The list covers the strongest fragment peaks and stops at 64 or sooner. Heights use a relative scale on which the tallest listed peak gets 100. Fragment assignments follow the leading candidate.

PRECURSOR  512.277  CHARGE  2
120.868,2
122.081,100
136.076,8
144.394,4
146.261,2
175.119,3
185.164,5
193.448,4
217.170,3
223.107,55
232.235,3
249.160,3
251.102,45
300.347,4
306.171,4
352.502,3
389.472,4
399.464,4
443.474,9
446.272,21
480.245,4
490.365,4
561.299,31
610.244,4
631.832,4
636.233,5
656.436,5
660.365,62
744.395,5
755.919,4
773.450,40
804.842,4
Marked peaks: y1+ 175.119, y4+ 446.272, y5+ 561.299, y6+ 660.365, y7+ 773.450, b2+ 251.102, a2+ 223.107, imm. Y 136.076
Ranking:
1) SYIVDITGR	very strong
Formula: C45H74N12O15
Share of listed intensity explained: 58%
Order not fixed by the main ion series: S1-Y2, I6-G8

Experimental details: The sample originates from Arabidopsis thaliana. The sample was digested using trypsin. Instrument = Q Exactive. Fragment peaks have been charge-reduced to 1+ wherever their charge could be determined.